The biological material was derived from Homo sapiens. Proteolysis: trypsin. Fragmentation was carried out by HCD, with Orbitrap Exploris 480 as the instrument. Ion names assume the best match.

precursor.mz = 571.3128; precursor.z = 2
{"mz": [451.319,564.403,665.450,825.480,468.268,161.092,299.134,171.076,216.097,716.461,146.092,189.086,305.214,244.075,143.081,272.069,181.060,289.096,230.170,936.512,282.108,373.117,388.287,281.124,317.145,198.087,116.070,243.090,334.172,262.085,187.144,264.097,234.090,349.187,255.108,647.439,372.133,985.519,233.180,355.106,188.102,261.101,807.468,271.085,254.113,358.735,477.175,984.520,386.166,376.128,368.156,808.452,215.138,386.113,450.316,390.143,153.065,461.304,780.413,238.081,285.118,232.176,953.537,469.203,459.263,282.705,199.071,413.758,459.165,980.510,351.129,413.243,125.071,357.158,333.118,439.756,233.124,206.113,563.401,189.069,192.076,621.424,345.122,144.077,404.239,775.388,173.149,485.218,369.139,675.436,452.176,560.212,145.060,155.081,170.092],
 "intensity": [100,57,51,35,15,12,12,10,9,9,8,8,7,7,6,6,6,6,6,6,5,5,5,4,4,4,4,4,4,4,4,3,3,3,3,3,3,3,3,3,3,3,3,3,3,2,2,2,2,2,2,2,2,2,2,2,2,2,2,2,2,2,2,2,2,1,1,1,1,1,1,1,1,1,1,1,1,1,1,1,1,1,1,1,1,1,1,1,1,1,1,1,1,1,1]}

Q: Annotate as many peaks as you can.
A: 451.32 y1, 564.40 y2, 665.45 y3, 825.48 y4, 413.24 y4++, 953.54 y5, 189.09 b2, 317.15 b3, 477.18 b4, 647.44 y3-H2O, 807.47 y4-H2O, 808.45 y4-NH3, 404.24 y4-H2O++, 936.51 y5-NH3, 468.27 y5-H2O++, 171.08 b2-H2O, 299.13 b3-H2O, 459.17 b4-H2O, 560.21 b5-H2O, 161.09 a2, 187.14 TL-CO internal, 188.10 SQ-CO internal, 198.09 SQ-H2O internal, 215.14 TL internal, 216.10 SQ internal, 234.09 C(+57.02)T-CO internal, 244.08 C(+57.02)T-H2O internal, 261.10 QC(+57.02)-CO internal, 262.09 C(+57.02)T internal, 289.10 QC(+57.02) internal, 372.13 QC(+57.02)T-H2O internal, 376.13 SQC(+57.02) internal, 390.14 QC(+57.02)T internal, 305.21 tag ion

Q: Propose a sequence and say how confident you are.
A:
- TSQC(+57.02)TLK(+304.21) [95%]

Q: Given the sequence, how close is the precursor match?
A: Theory gives m/z 571.3140; the error is then -2.0 ppm.